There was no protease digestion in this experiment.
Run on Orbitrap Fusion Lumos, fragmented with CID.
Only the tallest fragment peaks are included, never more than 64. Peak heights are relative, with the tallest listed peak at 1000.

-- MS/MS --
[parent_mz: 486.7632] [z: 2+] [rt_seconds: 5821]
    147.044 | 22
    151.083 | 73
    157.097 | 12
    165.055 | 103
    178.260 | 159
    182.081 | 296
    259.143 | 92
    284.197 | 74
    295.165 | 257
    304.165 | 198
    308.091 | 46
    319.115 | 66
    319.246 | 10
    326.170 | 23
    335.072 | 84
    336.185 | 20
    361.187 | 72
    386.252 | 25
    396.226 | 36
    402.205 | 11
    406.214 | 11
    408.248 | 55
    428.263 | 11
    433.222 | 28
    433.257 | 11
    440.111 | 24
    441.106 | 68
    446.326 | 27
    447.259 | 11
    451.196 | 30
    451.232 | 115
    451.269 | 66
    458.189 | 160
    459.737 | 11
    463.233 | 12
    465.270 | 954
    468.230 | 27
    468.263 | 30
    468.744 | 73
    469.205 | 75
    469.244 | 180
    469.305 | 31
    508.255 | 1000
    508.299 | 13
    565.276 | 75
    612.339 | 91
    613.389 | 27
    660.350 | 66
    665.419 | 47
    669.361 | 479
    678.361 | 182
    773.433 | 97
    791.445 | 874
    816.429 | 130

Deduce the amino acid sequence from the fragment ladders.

Precursor: m/z 486.7632; charge: 2+; neutral mass: 971.512 Da.

Reading the y ions from the C-terminus, with water plus a proton (19.018) as the start:
y1 182.081: +163.063 = Y
y2 295.165: +113.084 = L/I
y3 408.248: +113.083 = L/I
y4 465.270: +57.022 = G
y5 612.339: +147.069 = F
y6 669.361: +57.022 = G
y7 816.429: +147.068 = F
Step from the final y ion to the whole peptide (MH+): 156.09 = a gap that could be R, or G + V

b series, N-terminal end first, starting from the mass of a proton (1.007):
b(n) 157.097: +156.090 = a gap that could be R, or G + V
b(n) 304.165: +147.068 = F
b(n) 361.187: +57.022 = G
b(n) 508.255: +147.068 = F
b(n) 565.276: +57.021 = G
b(n) 678.361: +113.085 = L/I
b(n) 791.445: +113.084 = L/I
From the last b ion up to MH+ less water: 163.06 = Y

That gives [156.090]FGFGLLY; these steps do not settle the rest. Leu and Ile weigh the same, so both are written L.

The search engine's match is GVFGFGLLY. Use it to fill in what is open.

156.090 Da is GV, whose residues add up to 156.090.
Peptide mass: 971.512 Da (calculated).

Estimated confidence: 0.99
Assignments:
508.255: b5
465.270: y4
791.445: b8
669.361: y6
182.081: y1
295.165: y2
304.165: b3
678.361: b7
816.429: y7
451.232: int. VFGF
773.433: b8-H2O
612.339: y5
565.276: b6
284.197: int. GLL
361.187: b4
660.350: b7-H2O
408.248: y3
157.097: b2
447.259: y4-H2O